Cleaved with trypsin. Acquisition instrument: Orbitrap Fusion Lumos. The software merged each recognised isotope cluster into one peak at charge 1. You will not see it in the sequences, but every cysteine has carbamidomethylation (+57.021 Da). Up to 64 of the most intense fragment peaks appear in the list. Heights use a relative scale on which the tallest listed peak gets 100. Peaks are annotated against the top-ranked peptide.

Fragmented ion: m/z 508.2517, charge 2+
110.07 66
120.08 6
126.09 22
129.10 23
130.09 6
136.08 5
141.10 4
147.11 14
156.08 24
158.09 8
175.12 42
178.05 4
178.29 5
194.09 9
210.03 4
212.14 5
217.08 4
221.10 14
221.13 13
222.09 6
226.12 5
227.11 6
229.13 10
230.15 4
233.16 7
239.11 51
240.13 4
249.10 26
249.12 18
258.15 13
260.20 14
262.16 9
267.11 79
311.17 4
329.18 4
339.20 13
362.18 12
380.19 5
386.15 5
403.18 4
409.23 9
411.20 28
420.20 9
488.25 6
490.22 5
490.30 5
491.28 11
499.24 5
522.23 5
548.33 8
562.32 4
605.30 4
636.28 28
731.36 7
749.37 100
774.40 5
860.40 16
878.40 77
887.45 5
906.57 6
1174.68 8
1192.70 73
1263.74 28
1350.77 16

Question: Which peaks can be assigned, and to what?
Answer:
y1 156.08
y2 227.11
y4 411.20
b2 267.11
b5 605.30
y5-NH3 522.23
b2-H2O 249.10
a2 239.11
internal PLQ 339.20
immonium H 110.07

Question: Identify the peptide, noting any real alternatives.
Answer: HEPLQPSAH, probable

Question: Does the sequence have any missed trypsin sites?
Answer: Zero missed sites.

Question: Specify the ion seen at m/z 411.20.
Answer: The peak at m/z 411.20 is y4: the last 4 residues (PSAH), charge 1+.